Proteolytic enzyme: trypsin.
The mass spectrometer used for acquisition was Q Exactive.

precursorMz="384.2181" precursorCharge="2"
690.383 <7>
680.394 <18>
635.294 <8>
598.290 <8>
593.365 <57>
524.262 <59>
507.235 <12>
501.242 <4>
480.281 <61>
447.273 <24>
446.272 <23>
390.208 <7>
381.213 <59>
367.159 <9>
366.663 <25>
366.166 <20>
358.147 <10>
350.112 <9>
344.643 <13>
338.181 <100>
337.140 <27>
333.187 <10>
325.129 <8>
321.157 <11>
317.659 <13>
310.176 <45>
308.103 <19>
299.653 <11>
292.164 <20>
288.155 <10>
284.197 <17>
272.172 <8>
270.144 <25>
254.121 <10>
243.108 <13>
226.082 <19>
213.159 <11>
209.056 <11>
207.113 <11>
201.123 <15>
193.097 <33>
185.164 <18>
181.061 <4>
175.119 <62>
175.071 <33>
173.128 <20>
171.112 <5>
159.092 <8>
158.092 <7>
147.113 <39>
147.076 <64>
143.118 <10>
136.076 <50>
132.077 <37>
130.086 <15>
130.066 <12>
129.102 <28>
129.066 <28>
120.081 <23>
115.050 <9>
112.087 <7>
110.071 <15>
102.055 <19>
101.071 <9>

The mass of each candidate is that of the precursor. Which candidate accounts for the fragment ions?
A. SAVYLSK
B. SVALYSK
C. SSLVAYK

It's C: SSLVAYK. For the b and y ions, the match counts are 2 for A, 2 for B and 8 for C.

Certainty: almost certain
Peaks accounted for: 147.113 [y1], 310.176 [y2], 381.213 [y3], 480.281 [y4], 593.365 [y5], 680.394 [y6], 175.071 [b2], 288.155 [b3], 129.102 [y1-H2O], 130.086 [y1-NH3], 292.164 [y2-H2O], 270.144 [b3-H2O], 147.076 [a2], 284.197 [int LVA], 136.076 [Y immonium]